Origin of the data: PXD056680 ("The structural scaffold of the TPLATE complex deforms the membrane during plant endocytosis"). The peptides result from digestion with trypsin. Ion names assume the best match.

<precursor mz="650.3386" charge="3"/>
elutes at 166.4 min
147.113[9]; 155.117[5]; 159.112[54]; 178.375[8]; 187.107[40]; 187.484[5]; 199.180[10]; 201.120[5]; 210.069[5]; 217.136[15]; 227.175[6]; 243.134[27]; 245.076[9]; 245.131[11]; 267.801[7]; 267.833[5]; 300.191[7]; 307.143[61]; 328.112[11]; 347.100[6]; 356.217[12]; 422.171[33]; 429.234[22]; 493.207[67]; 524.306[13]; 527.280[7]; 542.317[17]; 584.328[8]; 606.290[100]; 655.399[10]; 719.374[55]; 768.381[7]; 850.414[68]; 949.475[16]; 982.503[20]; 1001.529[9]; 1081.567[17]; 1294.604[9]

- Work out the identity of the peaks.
  606.290 is y5 | 850.414 is y7 | 493.207 is y4 | 307.143 is y2 | 719.374 is y6 | 159.112 is a2 | 187.107 is b2 | 422.171 is y3 | 243.134 is int(LE) | 429.234 is b4 | 982.503 is b9-H2O | 542.317 is b5 | 1081.567 is b10-H2O | 949.475 is y8 | 217.136 is int(ML-CO) | 524.306 is b5-H2O | 356.217 is int(LEL) | 245.131 is int(ML) | 655.399 is b6 | 199.180 is int(LI-CO) | 147.113 is y1 | 1294.604 is y11 | 245.076 is int(DE) | 300.191 is b3 | 347.100 is int(ADC(+57.02)) | 227.175 is int(LI)

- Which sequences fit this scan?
  SVLELIDETVMLIADC(+57.02)K
Match confidence: high

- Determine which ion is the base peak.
  The peak at m/z 606.290 is assigned to y5, which represents the last 5 residues (IADCK), charge 1+.